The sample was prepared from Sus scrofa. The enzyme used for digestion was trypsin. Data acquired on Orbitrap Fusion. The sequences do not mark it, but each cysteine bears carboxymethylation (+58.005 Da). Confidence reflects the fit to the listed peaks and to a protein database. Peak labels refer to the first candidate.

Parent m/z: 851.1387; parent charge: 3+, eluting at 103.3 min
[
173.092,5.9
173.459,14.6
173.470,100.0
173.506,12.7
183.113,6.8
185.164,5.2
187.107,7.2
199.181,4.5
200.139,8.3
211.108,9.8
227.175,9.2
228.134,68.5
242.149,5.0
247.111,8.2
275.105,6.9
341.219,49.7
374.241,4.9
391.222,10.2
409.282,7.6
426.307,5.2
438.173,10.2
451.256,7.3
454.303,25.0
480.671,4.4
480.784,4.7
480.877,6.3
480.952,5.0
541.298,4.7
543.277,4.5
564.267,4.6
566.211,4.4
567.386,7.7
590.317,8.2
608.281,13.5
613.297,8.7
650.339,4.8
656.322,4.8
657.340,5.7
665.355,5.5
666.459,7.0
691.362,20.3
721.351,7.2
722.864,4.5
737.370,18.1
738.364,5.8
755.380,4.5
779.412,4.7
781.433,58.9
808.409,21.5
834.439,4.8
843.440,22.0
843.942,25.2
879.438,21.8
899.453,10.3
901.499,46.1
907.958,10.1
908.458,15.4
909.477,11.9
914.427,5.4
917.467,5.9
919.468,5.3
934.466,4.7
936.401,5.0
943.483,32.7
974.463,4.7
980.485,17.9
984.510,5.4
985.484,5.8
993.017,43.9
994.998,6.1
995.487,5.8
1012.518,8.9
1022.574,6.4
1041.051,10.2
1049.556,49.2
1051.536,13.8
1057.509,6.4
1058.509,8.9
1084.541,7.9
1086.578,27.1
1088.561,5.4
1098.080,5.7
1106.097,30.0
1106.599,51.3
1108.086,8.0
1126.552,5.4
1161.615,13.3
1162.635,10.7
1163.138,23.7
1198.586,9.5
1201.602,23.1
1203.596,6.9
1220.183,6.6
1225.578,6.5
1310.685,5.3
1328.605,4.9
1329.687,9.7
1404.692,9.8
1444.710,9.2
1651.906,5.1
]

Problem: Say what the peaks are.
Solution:
374.241	y3 +NIK
590.317	y5 +SE
691.362	y6 +T
901.499	y8 +PI
451.256	y8^2+
1086.578	y10 +GQ
1201.602	y11 +N[+0.9840]
1329.687	y12 +K
665.355	y12^2+
722.864	y13^2+ +D
779.412	y14^2+ +I
843.440	y16^2+ +GA
907.958	y17^2+ +E
943.483	y18^2+ +A
993.017	y19^2+ +V
1049.556	y20^2+ +I
1106.097	y21^2+ +I
1162.635	y22^2+ +I
228.134	b2 +LN
341.219	b3 +I
454.303	b4 +I
567.386	b5 +I
666.459	b6 +V
1012.518	y9-NH3
834.439	y16-H2O^2+
899.453	y17-NH3^2+
934.466	y18-H2O^2+
984.510	y19-NH3^2+
1041.051	y20-NH3^2+
211.108	b2-NH3
200.139	a2
426.307	a4
199.181	int II-CO
227.175	int II
242.149	int GAI
843.942	y16^2+ isotope
908.458	y17^2+ isotope
1106.599	y21^2+ isotope
1163.138	y22^2+ isotope

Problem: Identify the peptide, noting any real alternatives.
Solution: LNIIIVAEGAIDKN[+0.9840]GQPITSENIK, near certain, 99%

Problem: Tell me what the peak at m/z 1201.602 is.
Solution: The peak at m/z 1201.602 is assigned to y11, which represents the last 11 residues (NGQPITSENIK), charge 1+.